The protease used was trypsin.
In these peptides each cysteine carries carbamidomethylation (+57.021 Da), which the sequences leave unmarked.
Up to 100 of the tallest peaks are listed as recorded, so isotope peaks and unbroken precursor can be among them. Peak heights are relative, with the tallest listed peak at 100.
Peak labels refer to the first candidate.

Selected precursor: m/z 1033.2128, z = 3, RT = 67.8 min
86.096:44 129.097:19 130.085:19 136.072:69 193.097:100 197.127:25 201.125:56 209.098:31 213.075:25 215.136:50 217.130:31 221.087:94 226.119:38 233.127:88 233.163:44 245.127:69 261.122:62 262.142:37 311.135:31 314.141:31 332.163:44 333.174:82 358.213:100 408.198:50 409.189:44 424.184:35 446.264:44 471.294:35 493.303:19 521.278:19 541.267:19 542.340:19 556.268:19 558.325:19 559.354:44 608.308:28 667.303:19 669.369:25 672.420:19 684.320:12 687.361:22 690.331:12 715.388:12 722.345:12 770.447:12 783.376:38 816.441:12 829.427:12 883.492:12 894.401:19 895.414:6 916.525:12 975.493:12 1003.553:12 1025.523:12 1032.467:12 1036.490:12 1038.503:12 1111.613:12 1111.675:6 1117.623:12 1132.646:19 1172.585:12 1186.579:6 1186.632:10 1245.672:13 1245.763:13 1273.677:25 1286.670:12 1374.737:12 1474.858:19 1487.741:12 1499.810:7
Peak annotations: 86.096 -> imm(L/I); 130.085 -> y1-NH3+; 136.072 -> imm(Y); 193.097 -> a2+; 221.087 -> b2+; 262.142 -> y2+; 314.141 -> internal SPF-H2O; 332.163 -> internal SPF; 333.174 -> y3+; 358.213 -> internal PFI; 446.264 -> y4+; 471.294 -> internal PFIL; 493.303 -> y9-H2O++; 521.278 -> internal PYFI; 542.340 -> y5-NH3+; 558.325 -> y10-NH3++; 559.354 -> y5+; 672.420 -> y6+; 916.525 -> y8+; 1003.553 -> y9+; 1038.503 -> b9-NH3+; 1132.646 -> y10+; 1245.672 -> y11+; 1374.737 -> y12+
ID: GYLSPYFINKPDTGAVELESPFILLADK, very likely
PTMs: none
Chemical formula: C146H221N31O43
Bonds covered: 11 of 27
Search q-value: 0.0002
Precursor neutral mass: 3096.617 Da